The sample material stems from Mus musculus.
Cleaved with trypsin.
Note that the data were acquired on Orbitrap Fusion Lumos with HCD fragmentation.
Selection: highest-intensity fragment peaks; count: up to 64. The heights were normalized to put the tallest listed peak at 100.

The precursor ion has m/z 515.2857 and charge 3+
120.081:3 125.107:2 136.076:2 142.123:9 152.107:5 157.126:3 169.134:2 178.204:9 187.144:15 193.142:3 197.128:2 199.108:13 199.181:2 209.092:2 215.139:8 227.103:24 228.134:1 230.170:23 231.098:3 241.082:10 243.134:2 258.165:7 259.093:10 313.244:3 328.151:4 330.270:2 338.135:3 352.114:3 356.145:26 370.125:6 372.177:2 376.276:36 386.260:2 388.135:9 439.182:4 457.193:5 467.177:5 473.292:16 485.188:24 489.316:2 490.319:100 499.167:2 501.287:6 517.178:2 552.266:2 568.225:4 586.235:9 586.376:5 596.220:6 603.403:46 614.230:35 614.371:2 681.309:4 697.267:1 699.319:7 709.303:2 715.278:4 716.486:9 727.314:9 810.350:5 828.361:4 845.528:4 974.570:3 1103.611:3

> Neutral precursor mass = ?
1542.835 Da, where the mass equals 3 times (m/z − 1.00728).

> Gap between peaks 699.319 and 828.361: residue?
Observed difference: 129.042. Matching residue: glutamate (E). Residue mass: 129.043.

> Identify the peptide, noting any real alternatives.
LTPEEEEILNK[TMT6plex]
Certainty: 99%

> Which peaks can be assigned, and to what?
a_2 187.144, b_2-18 197.128, internal TP 199.108, internal PE-18 209.092, b_2 215.139, internal PE 227.103, internal LN 228.134, intact tag 230.170, internal EE-28 231.098, internal EE-18 241.082, internal EI 243.134, internal EE 259.093, internal TPE 328.151, internal PEE-18 338.135, internal PEE 356.145, internal EEE-18 370.125, internal EEI 372.177, y_1 376.276, internal EEE 388.135, internal TPEE 457.193, y_2-17 473.292, internal PEEE 485.188, y_2 490.319, internal EEEE 517.178, b_5-18 552.266, y_3-17 586.376, y_3 603.403, internal PEEEE 614.230, b_6-18 681.309, b_6 699.319, y_4 716.486, internal PEEEEI 727.314, b_7-18 810.350, b_7 828.361, y_5 845.528, y_6 974.570, y_7 1103.611